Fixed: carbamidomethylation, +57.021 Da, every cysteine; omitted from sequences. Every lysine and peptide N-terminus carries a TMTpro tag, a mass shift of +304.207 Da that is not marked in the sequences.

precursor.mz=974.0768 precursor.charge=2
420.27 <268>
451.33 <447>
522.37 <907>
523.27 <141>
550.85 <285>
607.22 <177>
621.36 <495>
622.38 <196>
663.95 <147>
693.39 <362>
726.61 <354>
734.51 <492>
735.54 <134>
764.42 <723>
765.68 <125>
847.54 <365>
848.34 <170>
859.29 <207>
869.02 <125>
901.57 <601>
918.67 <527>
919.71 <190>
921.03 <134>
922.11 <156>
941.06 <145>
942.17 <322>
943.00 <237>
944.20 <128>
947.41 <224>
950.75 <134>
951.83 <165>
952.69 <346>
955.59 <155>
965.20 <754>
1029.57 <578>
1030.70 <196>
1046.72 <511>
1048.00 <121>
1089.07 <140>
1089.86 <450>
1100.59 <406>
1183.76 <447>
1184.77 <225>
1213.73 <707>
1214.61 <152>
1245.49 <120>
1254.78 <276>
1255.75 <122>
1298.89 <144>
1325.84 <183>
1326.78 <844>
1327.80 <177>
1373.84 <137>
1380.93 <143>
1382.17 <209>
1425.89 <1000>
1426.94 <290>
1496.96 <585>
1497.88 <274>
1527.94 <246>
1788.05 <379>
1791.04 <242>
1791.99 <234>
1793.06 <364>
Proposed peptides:
* DTTAAHQALLVAK (prob. 0.99)
Formula: C74[13C]14H149N19[15N]4O25
Calculated monoisotopic mass: 1946.1446 Da
Mass error: -2.9 ppm
Intensity explained: 71%
Cleavages seen: 12 of 12
Peak assignments:
451.33,y1+
522.37,y2+
621.36,y3+
734.51,y4+
847.54,y5+
918.67,y6+
1046.72,y7+
1183.76,y8+
1254.78,y9+
1325.84,y10+
1426.94,y11+
1527.94,y12+
420.27,b1+
622.38,b3+
693.39,b4+
764.42,b5+
901.57,b6+
1029.57,b7+
1100.59,b8+
550.85,b8++
1213.73,b9+
1326.78,b10+
1425.89,b11+
1496.96,b12+
965.20,parent-H2O++
523.27,y2+ M+1
735.54,y4+ M+1
848.34,y5+ M+1
919.71,y6+ M+1
1030.70,b7+ M+1
1184.77,y8+ M+1
1214.61,b9+ M+1
1255.75,y9+ M+1
1327.80,b10+ M+1
1497.88,b12+ M+1

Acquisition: Sample origin: Homo sapiens. Proteolysis was carried out with trypsin. Setup: Orbitrap Fusion, CID. MS2 resolution: low (0.5 m/z tolerance).